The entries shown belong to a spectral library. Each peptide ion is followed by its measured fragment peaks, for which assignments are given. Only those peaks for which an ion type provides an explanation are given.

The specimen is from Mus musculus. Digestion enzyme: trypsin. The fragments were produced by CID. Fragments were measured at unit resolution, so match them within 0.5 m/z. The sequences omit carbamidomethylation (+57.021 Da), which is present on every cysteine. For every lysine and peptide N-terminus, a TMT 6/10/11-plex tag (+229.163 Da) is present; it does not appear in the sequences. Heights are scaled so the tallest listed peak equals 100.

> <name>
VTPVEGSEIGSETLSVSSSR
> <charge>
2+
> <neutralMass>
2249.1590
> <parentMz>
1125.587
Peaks
1922.60|19.1 "y19 M+1", 1921.54|56.4 "y19", 1821.55|32.6 "y18 M+1",
1820.57|100.0 "y18", 1796.64|6.7 "b16-H2O", 1723.45|3.3 "y17",
1715.52|4.0 "b15", 1629.35|4.6 "b14 M+1", 1628.49|9.8 "b14",
1625.50|8.4 "y16 M+1", 1624.46|25.8 "y16", 1610.50|3.9 "b14-H2O",
1606.52|3.7 "y16-H2O", 1515.51|4.8 "b13", 1496.40|18.0 "y15 M+1",
1495.43|62.4 "y15", 1477.41|3.8 "y15-H2O", 1438.46|8.7 "y14",
1415.43|3.7 "b12 M+1", 1414.47|15.2 "b12", 1396.42|3.3 "b12-H2O",
1351.62|9.7 "y13", 1285.46|3.3 "b11", 1222.55|34.9 "y12",
1198.32|4.9 "b10", 1141.45|21.6 "b9", 1116.48|54.5 "precursor-H2O²⁺",
1110.26|12.3 "y11 M+1", 1109.30|35.0 "y11", 1091.24|4.3 "y11-H2O",
1052.34|10.2 "y10", 1029.38|4.1 "b8 M+1", 1028.31|32.1 "b8",
1000.30|3.3 "a8", 965.25|5.7 "y9", 961.39|8.2 "y19²⁺",
899.23|5.9 "b7", 836.17|20.8 "y8", 812.18|6.2 "b6",
756.17|3.6 "b5 M+1", 755.27|45.6 "b5", 735.28|4.7 "y7",
727.24|6.5 "a5", 626.19|13.5 "b4", 622.20|12.5 "y6",
598.20|3.9 "a4", 535.20|3.1 "y5", 436.14|7.9 "y4",
430.24|29.4 "b2", 329.23|10.1 "b1"
$$$$
ID confidence: 99%

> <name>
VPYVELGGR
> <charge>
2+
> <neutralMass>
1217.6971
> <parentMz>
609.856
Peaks
890.28|78.1 "y8", 817.41|26.3 "b5", 688.49|8.5 "b4",
513.40|9.3 "y5-H2O", 402.35|51.7 "y4", 329.32|100.0 "b1",
301.34|56.3 "a1"
$$$$
ID confidence: 85%

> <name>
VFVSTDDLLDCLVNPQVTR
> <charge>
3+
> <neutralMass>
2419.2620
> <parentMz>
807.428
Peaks
1219.60|3.8 "b9", 1086.37|3.1 "y9", 1073.44|21.1 "b17²⁺",
911.06|13.2 "b14²⁺", 854.18|100.0 "b13²⁺", 814.13|4.4 "y7 M+1",
813.18|10.9 "y7", 747.94|19.1 "b11²⁺", 715.28|15.0 "y6 M+1",
714.27|45.9 "y6", 662.14|2.6 "b4", 610.42|15.2 "b9²⁺",
600.15|49.8 "y5", 575.22|4.6 "b3", 543.79|3.2 "y9²⁺",
375.18|3.8 "y3", 276.05|4.8 "y2"
$$$$
ID confidence: 99%